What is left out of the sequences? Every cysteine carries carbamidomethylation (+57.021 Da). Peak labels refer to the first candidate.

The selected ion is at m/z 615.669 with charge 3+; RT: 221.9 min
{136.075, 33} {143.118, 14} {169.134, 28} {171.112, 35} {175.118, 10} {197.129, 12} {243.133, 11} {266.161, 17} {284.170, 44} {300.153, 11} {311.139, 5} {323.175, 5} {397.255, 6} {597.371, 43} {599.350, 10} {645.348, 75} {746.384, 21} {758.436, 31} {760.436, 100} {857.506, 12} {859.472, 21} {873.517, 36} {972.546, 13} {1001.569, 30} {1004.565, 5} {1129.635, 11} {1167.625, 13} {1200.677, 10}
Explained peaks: 284.170: y(2) +HK | 397.255: y(3) +L | 597.371: y(5) +SL | 760.436: y(6) +Y | 873.517: y(7) +I | 1001.569: y(8) +Q | 1129.635: y(9) +Q | 1200.677: y(10) +A | 171.112: b(2) +LG | 266.161: y(2)-H2O | 143.118: a(2) | 243.133: internal-LE | 300.153: internal-GLE | 136.075: immonium Y
Plausible peptides:
- LGLEMTAQQIYSLLHK [near certain, 99%]
Chemical formula: C83H137N21O24S; Calculated mass: 1843.9866 Da; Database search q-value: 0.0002; Protein match: 2-isopropylmalate synthase (leuA, Q88P28); Position in protein: 419-434; Organism: Pseudomonas putida; Precursor neutral mass: 1843.985 Da; Stretches of unproven order: L1-G2, L3-T6, S12-L13, H15-K16

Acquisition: The sample material stems from Pseudomonas putida KT2440. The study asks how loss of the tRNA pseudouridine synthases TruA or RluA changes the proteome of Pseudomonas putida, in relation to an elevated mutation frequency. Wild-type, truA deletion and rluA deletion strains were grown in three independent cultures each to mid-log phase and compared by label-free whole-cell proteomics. The sample: strain: PaW85 (KT2440 isogenic); material: whole cells; genotype: truA deletion; medium: M9 glucose + casamino acids; time: mid-log phase. The protein sample was treated with trypsin for digestion. The data come from LTQ Orbitrap XL.